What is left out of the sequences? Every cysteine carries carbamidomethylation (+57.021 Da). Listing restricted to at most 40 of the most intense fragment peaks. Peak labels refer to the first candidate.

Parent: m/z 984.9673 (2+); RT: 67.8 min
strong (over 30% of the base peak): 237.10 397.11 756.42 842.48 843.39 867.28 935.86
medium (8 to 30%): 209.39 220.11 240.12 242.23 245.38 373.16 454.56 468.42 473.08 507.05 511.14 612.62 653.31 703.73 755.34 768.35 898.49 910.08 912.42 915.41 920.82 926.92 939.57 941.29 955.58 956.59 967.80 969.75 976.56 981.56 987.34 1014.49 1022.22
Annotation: [(511.14, "y5"), (755.34, "y7 +PF"), (842.48, "y8 +S"), (955.58, "y9 +I"), (935.86, "y15++"), (237.10, "b2 +VH"), (397.11, "b3 +C"), (867.28, "b6 +CFY"), (1014.49, "b7 +F"), (242.23, "y2-H2O")]
Hits:
* VHCCFYFISPFGHGLK (confidence 99%)
Theoretical neutral mass: 1967.9175 Da
Bonds covered: 8 of 15
Organism: Mus musculus
Observed mass: 1967.920 Da
Residues whose order the peaks leave open: C4-Y6, P10-F11, G12-K16

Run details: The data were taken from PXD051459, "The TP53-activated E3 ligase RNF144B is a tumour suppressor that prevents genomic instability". The specimen is from Mus musculus. The study asks which proteins the TP53 target E3 ubiquitin ligase RNF144B controls during suppression of transformation. Oncogene-expressing (E1A and HRas G12V) mouse embryonic fibroblasts carrying a control shRNA against Renilla luciferase or an shRNA against Rnf144b were compared by label-free steady-state proteomics in three biological replicates each. Conditions of this sample: material: oncogene-expressing (E1A, HRas G12V) mouse embryonic fibroblasts; genotype: control shRNA (Renilla); medium: DMEM with 10% FBS. Protease: trypsin. How were the spectra acquired? On Orbitrap Eclipse, using HCD. Fragment tolerance: 0.5 m/z.